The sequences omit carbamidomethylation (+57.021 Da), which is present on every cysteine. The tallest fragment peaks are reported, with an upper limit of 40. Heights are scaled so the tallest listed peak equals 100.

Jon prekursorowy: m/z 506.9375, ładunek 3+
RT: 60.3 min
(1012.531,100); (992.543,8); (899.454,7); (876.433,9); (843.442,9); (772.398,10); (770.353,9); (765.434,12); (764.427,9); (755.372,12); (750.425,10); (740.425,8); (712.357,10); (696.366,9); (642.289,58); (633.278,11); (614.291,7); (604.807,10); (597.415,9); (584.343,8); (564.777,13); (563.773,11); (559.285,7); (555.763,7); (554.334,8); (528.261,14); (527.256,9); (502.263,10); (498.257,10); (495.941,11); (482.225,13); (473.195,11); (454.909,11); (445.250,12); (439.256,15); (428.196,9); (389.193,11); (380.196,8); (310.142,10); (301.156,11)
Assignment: HIEFDLKNEVFK
Probability correct: 0.90
Modifications: none | Formula: C71H107N17O20 | Precursor error: +1.9 ppm | Matched intensity: 28% | Precursor neutral mass: 1517.791 Da | Residues whose order the peaks leave open: H1-E3, K7-E9, V10-K12
Fragment assignments:
  380.196 b3
  439.256 y7++
  527.256 b4
  563.773 b9++
  604.807 b10-NH3++
  614.291 a5
  642.289 b5
  755.372 b6
  764.427 y6
  992.543 y8

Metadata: The sample material stems from Flavobacterium johnsoniae. Proteolysis: trypsin. Instrument used: timsTOF Pro.